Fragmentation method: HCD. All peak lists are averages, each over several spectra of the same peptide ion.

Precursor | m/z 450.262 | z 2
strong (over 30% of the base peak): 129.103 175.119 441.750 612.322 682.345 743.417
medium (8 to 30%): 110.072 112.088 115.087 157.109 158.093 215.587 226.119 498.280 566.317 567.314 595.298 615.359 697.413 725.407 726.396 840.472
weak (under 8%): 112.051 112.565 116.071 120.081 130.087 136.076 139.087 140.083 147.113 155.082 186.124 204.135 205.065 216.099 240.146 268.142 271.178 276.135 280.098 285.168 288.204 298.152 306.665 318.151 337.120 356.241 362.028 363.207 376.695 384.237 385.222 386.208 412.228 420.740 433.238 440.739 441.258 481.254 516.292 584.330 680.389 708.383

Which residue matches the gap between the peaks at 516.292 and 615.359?
Observed difference: 99.067. Matching residue: valine (V). Residue mass: 99.068.

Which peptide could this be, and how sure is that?
#1 RQVNNLR [99%]

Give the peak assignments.
112.088: immonium R-NH3, 157.109: y1-H2O, 158.093: y1-NH3, 175.119: y1, 268.142: b2-NH3, 271.178: y2-NH3, 285.168: b2, 288.204: y2, 298.152: b5-NH3^2, 306.665: b5^2, 356.241: a3, 363.207: b6^2, 384.237: b3, 385.222: y3-NH3, 441.258: prec-H2O^2, 441.750: prec-NH3^2, 481.254: b4-NH3, 498.280: b4, 516.292: y4, 584.330: a5, 595.298: b5-NH3, 612.322: b5, 615.359: y5, 697.413: a6, 708.383: b6-NH3, 725.407: b6, 726.396: y6-NH3, 743.417: y6